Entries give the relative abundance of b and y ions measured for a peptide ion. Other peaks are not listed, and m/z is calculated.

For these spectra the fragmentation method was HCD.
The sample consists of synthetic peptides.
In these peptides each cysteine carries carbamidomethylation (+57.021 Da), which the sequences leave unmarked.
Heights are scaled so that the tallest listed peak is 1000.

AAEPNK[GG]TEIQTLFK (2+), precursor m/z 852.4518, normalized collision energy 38
143.081/610 <b2>
147.113/610 <y1>
272.124/80 <b3>
294.181/1000 <y2>
369.177/40 <b4>
407.265/260 <y3>
483.220/50 <b5>
508.313/400 <y4>
611.346/40 <y9(2+)>
636.372/300 <y5>
668.367/140 <y10(2+)>
716.893/270 <y11(2+)>
749.456/300 <y6>
779.399/70 <b13(2+)>
878.498/300 <y7>
979.546/590 <y8>
1221.684/130 <y9>
1335.727/100 <y10>
1432.779/80 <y11>

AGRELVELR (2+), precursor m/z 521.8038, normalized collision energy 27
175.119/180 <y1>
285.167/50 <b3>
288.203/1000 <y2>
378.206/10 <b7(2+)>
414.210/20 <b4>
417.246/40 <y3>
486.285/10 <y8(2+)>
516.314/50 <y4>
527.294/20 <b5>
626.362/50 <b6>
629.398/40 <y5>
755.405/650 <b7>
758.441/60 <y6>
868.489/90 <b8>

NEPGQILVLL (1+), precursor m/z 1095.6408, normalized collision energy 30
244.093/370 <b2>
341.146/240 <b3>
526.226/550 <b5>
639.310/910 <b6>
752.394/1000 <b7>
851.462/1000 <b8>
852.555/520 <y8>
964.546/310 <b9>

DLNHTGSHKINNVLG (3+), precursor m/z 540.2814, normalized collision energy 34
189.123/817 <y2>
229.118/493 <b2>
343.161/423 <b3>
431.694/56 <b8(2+)>
480.220/183 <b4>
495.741/197 <b9(2+)>
552.283/296 <b10(2+)>
581.268/211 <b5>
609.305/366 <b11(2+)>
638.289/99 <b6>
666.326/1000 <b12(2+)>
715.860/690 <b13(2+)>
725.321/113 <b7>
862.380/183 <b8>
990.475/70 <b9>

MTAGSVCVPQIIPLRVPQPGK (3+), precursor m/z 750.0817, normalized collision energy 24
147.113/12 <y1>
233.095/296 <b2>
301.187/148 <y3>
304.133/49 <b3>
361.154/86 <b4>
448.186/86 <b5>
496.306/99 <y9(2+)>
526.298/49 <y5>
547.254/86 <b6>
552.848/25 <y10(2+)>
707.285/25 <b7>
721.946/963 <y13(2+)>
771.480/235 <y14(2+)>
806.354/49 <b8>
851.495/1000 <y15(2+)>
901.029/407 <y16(2+)>
944.545/247 <y17(2+)>
973.056/531 <y18(2+)>
991.605/222 <y9>
1008.575/667 <y19(2+)>
1059.099/136 <y20(2+)>
1104.689/25 <y10>
1144.549/12 <b11>
1257.633/12 <b12>
1442.884/74 <y13>

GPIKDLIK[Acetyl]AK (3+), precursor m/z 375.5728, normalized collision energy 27
147.113/80 <y1>
155.081/130 <b2>
194.631/10 <y3(2+)>
218.150/180 <y2>
251.173/40 <y4(2+)>
256.147/20 <b5(2+)>
268.166/30 <b3>
312.689/10 <b6(2+)>
388.255/1000 <y3>
396.261/40 <b4>
429.276/180 <y7(2+)>
485.818/130 <y8(2+)>
501.340/240 <y4>
511.287/100 <b5>
534.345/30 <y9(2+)>
614.424/60 <y5>
624.372/370 <b6>
729.451/220 <y6>
737.456/50 <b7>
857.545/50 <y7>

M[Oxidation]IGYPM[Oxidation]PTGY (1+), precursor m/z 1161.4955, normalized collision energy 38
182.081/130 <y1>
239.103/80 <y2>
261.127/450 <b2>
318.148/510 <b3>
340.150/230 <y3>
437.203/1000 <y4>
481.212/30 <b4>
578.264/20 <b5>
584.238/50 <y5>
681.291/90 <y6>

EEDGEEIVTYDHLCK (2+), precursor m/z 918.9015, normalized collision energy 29
259.092/130 <b2>
307.143/160 <y2>
420.228/80 <y3>
431.141/210 <b4>
557.286/280 <y4>
560.183/80 <b5>
672.313/180 <y5>
689.226/200 <b6>
732.345/90 <y12(2+)>
789.859/80 <y13(2+)>
802.310/190 <b7>
835.377/210 <y6>
854.380/60 <y14(2+)>
936.424/960 <y7>
1035.493/1000 <y8>
1148.577/410 <y9>
1277.620/250 <y10>
1463.683/50 <y12>

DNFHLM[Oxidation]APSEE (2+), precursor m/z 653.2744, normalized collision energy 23
148.060/410 <y1>
230.077/50 <b2>
277.103/140 <y2>
364.135/70 <y3>
423.184/40 <b7(2+)>
461.188/770 <y4>
471.711/170 <b8(2+)>
514.204/100 <b4>
515.227/120 <b9(2+)>
532.225/260 <y5>
538.740/40 <y9(2+)>
579.748/250 <b10(2+)>
627.289/100 <b5>
679.260/10 <y6>
774.324/400 <b6>
845.361/1000 <b7>
929.403/20 <y8>
942.414/60 <b8>
1029.446/210 <b9>
1076.472/20 <y9>
1158.488/230 <b10>

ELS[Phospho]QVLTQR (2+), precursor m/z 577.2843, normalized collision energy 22
175.119/130 <y1>
243.134/120 <b2>
303.178/210 <y2>
404.225/920 <y3>
410.132/20 <b3>
456.221/30 <y7(2+)>
512.763/30 <y8(2+)>
517.309/1000 <y4>
538.191/20 <b4>
616.378/340 <y5>
637.259/70 <b5>
744.436/80 <y6>
750.343/30 <b6>
851.391/10 <b7>
911.435/230 <y7>

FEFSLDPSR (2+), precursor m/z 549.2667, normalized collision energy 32
175.119/60 <y1>
277.118/580 <b2>
359.204/1000 <y3>
411.211/20 <y7(2+)>
424.187/30 <b3>
474.231/160 <y4>
511.219/20 <b4>
587.315/190 <y5>
674.347/460 <y6>
821.415/940 <y7>
950.458/120 <y8>

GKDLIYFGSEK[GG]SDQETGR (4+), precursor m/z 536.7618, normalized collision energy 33
175.119/120 <y1>
186.124/140 <b2>
232.140/250 <y2>
301.151/170 <b3>
333.188/670 <y3>
414.235/360 <b4>
462.231/500 <y4>
517.747/260 <y8(2+)>
527.319/540 <b5>
582.268/80 <y9(2+)>
590.289/360 <y5>
625.784/240 <y10(2+)>
654.295/300 <y11(2+)>
690.382/590 <b6>
705.316/300 <y6>
727.829/230 <y12(2+)>
792.348/1000 <y7>
837.451/60 <b7>
1034.486/230 <y8>
1307.582/50 <y11>

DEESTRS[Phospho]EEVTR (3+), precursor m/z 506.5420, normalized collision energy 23
175.119/30 <y1>
245.077/470 <b2>
276.167/40 <y2>
359.654/20 <b6(2+)>
374.119/110 <b3>
375.235/80 <y3>
461.151/20 <b4>
478.714/50 <y7(2+)>
504.278/50 <y4>
529.237/140 <y8(2+)>
572.195/40 <b9(2+)>
572.753/570 <y9(2+)>
633.320/20 <y5>
637.275/1000 <y10(2+)>
701.796/20 <y11(2+)>